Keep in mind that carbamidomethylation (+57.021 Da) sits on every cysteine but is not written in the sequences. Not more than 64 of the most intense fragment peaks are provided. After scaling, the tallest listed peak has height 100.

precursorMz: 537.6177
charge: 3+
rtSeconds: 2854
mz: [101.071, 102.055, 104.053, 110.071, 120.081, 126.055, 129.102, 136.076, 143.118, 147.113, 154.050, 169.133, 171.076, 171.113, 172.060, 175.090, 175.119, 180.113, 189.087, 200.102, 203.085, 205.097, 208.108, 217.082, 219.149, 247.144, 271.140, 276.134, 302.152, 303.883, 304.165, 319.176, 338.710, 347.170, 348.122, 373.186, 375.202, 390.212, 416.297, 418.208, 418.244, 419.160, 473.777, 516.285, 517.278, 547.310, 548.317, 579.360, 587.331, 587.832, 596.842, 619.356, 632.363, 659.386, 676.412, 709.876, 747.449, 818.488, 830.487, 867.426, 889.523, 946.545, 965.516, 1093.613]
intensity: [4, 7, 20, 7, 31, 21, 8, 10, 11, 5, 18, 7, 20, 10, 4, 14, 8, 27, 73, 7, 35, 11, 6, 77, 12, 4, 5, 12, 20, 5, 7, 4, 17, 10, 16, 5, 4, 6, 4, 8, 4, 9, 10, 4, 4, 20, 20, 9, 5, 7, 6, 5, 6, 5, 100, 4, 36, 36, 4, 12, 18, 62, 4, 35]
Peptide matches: {"SEMAVFGAAAPYLRK": 0.99}
Molecular formula: C73H115N19O20S
Calculated monoisotopic mass: 1609.8286 Da
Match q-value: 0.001
Protein: Myosin-7 (MYH7, P12883)
Residues: 4-18
Residues whose order the peaks leave open: S1-E2, L13-R14
What each peak is:
102.055  imm E
104.053  imm M
120.081  imm F
129.102  y1-H2O
136.076  imm Y
143.118  int. AV-CO
147.113  y1
171.113  int. AV
175.090  int. MA-CO
189.087  a2
200.102  int. GAA
203.085  int. MA
205.097  int. FG
217.082  b2
219.149  int. VF-CO
247.144  int. VF
271.140  int. GAAA
276.134  int. FGA
302.152  int. MAV
304.165  int. VFG
338.710  y5(2+)
347.170  int. FGAA
348.122  b3
375.202  int. AVFG
416.297  y3
419.160  b4
473.777  y9(2+)
547.310  y10(2+)
579.360  y4
596.842  y11(2+)
632.363  y12(2+)
659.386  y5-NH3
676.412  y5
747.449  y6
818.488  y7
889.523  y8
946.545  y9
1093.613  y10

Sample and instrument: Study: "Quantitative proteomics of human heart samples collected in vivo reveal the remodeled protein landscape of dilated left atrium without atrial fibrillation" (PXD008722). The origin of the sample is Homo sapiens. The proteins had been digested by trypsin. Instrument and fragmentation method: Q Exactive, HCD.